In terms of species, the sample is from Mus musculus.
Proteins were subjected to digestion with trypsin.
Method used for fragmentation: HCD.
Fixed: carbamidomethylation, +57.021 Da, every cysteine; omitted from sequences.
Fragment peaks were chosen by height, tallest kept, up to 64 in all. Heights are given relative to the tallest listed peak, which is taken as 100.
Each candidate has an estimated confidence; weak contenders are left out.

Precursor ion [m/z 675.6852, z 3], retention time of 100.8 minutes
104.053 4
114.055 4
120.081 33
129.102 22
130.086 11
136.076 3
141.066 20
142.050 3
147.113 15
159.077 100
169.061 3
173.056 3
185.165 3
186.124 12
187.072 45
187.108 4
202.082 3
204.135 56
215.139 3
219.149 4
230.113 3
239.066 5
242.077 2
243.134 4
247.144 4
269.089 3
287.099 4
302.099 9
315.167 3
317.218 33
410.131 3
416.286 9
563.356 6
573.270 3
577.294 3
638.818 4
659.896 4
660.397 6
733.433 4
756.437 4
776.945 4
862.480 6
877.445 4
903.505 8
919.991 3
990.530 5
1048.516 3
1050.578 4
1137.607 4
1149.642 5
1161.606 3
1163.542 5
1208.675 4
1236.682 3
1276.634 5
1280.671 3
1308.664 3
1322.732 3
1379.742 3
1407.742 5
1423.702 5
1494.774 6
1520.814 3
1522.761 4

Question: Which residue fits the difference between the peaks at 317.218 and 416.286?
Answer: The spacing comes out at 99.068. That corresponds to valine (V), residue mass 99.068.

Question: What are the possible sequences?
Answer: DAN(deam)GNSFATRLSNIFVIGK (almost certain, 99%)

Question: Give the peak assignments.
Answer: 147.113 is y1, 204.135 is y2, 317.218 is y3, 416.286 is y4, 563.356 is y5, 659.896 is y12^2, 733.433 is y13^2, 776.945 is y14^2, 862.480 is y16^2, 919.991 is y17^2, 187.072 is b2, 302.099 is b3, 129.102 is y1-18, 130.086 is y1-17, 186.124 is y2-18, 187.108 is y2-17, 169.061 is b2-18, 159.077 is a2, 173.056 is int N(deam)G, 202.082 is int NS, 219.149 is int FV-28, 247.144 is int FV, 287.099 is int N(deam)GN, 315.167 is int LSN, 120.081 is imm(F), 660.397 is y12^2 iso1